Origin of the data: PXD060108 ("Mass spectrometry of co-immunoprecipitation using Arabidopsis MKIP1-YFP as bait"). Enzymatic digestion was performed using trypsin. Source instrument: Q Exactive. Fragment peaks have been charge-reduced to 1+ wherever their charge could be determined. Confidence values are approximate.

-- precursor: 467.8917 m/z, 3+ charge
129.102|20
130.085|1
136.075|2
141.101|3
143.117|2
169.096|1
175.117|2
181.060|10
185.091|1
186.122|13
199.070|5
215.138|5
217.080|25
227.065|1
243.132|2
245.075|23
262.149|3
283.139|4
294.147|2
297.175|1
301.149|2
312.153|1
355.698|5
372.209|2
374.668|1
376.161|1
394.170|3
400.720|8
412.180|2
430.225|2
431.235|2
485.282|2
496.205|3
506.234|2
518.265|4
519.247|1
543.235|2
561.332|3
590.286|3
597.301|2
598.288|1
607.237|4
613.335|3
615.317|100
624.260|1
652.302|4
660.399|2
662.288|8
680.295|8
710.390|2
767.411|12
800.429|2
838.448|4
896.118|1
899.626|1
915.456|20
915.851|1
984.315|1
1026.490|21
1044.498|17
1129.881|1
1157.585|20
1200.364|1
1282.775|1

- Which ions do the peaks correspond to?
  y(1) +R 175.117, y(4) +AAN 431.235, y(5) +S 518.265, y(6) +P 615.317, y(7) 2+ +K 372.209, y(8) +G 800.429, y(8) 2+ 400.720, y(9) +D 915.456, y(10) +E 1044.498, y(11) +I 1157.585, b(2) +DE 245.075, b(7) 2+ 394.170, y(6)-H2O 597.301, y(6)-NH3 598.288, y(10)-H2O 1026.490, b(2)-H2O 227.065, a(2) 217.080, internal PS 185.091, internal GK 186.122, internal EI-CO 215.138, internal EI 243.132, internal DGK 301.149

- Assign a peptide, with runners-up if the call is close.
  - DEIEDGKPSAANR | 99%

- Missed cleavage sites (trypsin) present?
  There are none.

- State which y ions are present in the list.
  y1, y4, y5, y6, y7, y8, y9, y10 and y11.

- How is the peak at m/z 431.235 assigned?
  That peak, m/z 431.235, is y(4): the last 4 residues (AANR), charge 1+.

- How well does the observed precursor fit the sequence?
  By calculation the m/z is 467.8917, which means an error of +0.1 ppm.